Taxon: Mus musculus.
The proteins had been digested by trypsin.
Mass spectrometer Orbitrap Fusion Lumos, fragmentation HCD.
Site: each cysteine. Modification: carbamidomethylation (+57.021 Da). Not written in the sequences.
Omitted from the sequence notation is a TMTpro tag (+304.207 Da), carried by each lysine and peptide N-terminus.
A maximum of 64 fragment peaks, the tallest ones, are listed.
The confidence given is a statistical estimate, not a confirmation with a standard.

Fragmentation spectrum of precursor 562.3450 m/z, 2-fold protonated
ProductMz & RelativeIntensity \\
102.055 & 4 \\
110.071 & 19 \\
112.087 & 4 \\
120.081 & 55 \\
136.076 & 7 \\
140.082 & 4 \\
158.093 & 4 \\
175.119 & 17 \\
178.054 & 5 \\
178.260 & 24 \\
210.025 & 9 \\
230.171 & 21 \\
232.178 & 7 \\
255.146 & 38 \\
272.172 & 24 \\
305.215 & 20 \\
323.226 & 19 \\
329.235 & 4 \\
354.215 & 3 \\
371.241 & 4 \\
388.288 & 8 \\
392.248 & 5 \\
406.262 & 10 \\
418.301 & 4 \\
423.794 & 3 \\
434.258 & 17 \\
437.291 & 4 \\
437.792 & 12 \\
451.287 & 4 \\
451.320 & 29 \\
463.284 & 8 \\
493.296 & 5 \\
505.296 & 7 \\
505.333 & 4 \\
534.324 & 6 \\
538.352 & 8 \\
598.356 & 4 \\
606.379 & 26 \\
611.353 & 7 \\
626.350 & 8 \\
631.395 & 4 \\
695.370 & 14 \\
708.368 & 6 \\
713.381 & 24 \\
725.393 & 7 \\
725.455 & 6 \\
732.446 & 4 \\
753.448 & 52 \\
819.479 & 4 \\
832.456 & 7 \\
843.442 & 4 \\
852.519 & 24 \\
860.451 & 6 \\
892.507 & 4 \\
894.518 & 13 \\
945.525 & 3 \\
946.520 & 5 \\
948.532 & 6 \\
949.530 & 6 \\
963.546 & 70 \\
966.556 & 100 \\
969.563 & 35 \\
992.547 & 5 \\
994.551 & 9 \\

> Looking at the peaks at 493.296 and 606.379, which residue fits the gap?
The gap equals 113.083 and corresponds to leucine or isoleucine (L/I), which has a residue mass of 113.084.

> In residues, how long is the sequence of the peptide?
Number of residues: 7.

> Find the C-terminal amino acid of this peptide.
Arginine, R.

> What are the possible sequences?
STLFVPR
Confidence: 99%

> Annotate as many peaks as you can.
immonium R-NH3 (112.087), immonium F (120.081), y1-NH3 (158.093), y1 (175.119), y2-NH3 (255.146), y2 (272.172), whole tag (305.215), y3-NH3 (354.215), y3 (371.241), b1 (392.248), b2 (493.296), b3 (606.379), y5 (631.395), a4 (725.455), y6 (732.446), b4 (753.448), b5 (852.519)
Likely also present: TGYSFVNCK (3+, m/z 561.97): y1 (451.320), b2 (463.284), y2 (611.353), b3 (626.350), b4 (713.381), y3 (725.393), b5 (860.451)